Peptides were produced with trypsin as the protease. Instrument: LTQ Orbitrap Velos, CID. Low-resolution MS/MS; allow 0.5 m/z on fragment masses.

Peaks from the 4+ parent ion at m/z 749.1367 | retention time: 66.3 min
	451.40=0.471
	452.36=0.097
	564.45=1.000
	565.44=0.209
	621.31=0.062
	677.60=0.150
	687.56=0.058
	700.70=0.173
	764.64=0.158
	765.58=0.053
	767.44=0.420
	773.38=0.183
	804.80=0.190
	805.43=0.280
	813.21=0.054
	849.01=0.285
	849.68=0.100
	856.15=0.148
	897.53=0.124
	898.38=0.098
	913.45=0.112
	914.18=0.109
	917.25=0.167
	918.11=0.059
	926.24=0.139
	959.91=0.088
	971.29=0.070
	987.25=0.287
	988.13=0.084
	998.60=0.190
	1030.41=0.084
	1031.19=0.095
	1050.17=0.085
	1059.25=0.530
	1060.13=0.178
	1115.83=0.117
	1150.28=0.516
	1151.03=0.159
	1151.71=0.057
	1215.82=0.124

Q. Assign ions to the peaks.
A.
y1 +K(+304.21)	451.40
y2 +I	564.45
y3 +L	677.60
y4 +S	764.64
y14²⁺	959.91
b12²⁺	856.15
b13²⁺ +D	913.45
b14²⁺ +F	987.25
b15²⁺ +S	1030.41
b16²⁺ +G	1059.25
b17²⁺ +L	1115.83
b19²⁺ +SL	1215.82
y8-NH3	1151.71
b16-H2O²⁺	1050.17
b18-H2O²⁺	1150.28
y1 13C	452.36
y2 13C	565.44
y4 13C	765.58

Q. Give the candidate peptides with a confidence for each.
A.
  (+304.21)-SGQEQIEDRDTM(+15.99)DFSGLSLIK(+304.21): very high

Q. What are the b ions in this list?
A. b12, b13, b14, b15, b16, b17 and b19.

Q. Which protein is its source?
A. Huntingtin-interacting protein 1-related protein (Hip1r, Q99PW9, Rattus norvegicus), residues 966 to 986.

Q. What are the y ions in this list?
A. y1, y2, y3, y4 and y14.

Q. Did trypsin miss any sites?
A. Total missed: 1 (after R9).